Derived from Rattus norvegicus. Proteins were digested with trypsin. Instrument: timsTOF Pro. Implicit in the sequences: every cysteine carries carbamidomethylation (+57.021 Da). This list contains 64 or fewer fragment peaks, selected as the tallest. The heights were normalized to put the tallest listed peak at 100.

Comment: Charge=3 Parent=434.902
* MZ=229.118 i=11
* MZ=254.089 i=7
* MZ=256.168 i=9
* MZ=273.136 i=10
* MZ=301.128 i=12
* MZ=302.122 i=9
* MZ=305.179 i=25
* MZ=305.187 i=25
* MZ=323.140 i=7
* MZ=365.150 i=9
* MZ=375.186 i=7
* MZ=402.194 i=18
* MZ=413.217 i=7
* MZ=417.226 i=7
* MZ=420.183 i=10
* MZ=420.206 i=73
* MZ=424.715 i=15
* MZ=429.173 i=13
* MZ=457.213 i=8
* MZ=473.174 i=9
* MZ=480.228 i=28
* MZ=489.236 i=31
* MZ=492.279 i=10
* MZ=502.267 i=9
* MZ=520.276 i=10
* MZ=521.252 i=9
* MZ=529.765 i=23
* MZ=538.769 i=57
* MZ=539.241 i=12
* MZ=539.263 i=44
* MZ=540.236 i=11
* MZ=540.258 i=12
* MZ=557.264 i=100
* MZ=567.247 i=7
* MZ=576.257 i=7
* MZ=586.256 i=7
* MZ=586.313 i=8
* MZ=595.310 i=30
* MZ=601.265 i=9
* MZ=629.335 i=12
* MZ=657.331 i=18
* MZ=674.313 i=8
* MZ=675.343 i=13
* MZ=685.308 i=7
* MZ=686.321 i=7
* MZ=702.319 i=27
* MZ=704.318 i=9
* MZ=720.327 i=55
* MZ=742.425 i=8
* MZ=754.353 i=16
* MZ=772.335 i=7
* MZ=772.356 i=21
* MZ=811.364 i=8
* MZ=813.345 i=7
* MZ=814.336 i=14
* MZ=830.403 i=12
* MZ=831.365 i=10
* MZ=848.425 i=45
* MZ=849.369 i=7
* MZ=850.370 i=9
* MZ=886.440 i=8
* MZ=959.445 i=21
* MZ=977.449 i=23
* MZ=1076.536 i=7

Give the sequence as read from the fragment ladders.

At charge 3+, a precursor m/z of 434.902 gives a neutral mass of 1301.684 Da.

y series, C-terminal end first, starting from the mass of water plus a proton (19.018):
y? 305.179: +286.161 = a stretch of undetermined residues
y? 420.206: +115.027 = a mass that would fit D
y? 557.264: +137.058 = H
y? 720.327: +163.063 = Y
y? 848.425: +128.098 = K
y? 977.449: +129.024 = E
y? 1076.536: +99.087 = V
Last y -> MH+ (whole peptide): 226.16 = a mass that would fit L/I + L/I

Sequence with mass gaps: {226.16}VEKYH{115.027}{286.161}.

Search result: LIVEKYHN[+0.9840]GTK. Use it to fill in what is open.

226.16 = LI (calculated 226.168)
115.027 = N[+0.9840] (calculated 115.027)
286.161 = GTK (calculated 286.164)
Calculated mass 1301.698 Da; observed 1301.684 Da.

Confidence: firm, 98%
Annotation: 557.264 (y5) | 420.206 (y4) | 538.769 (y9(2+)) | 720.327 (y6) | 848.425 (y7) | 489.236 (y8(2+)) | 595.310 (y10(2+)) | 480.228 (y8-H2O(2+)) | 702.319 (y6-H2O) | 305.179 (y3) | 977.449 (y8) | 529.765 (y9-H2O(2+)) | 959.445 (y8-H2O) | 402.194 (y4-H2O) | 424.715 (y7(2+)) | 301.128 (internal YH) | 830.403 (y7-H2O) | 540.236 (y5-NH3) | 229.118 (internal VE) | 520.276 (internal VEKY) | 473.174 (internal YHN[+0.9840]G) | 586.313 (y10-H2O(2+)) | 1076.536 (y9)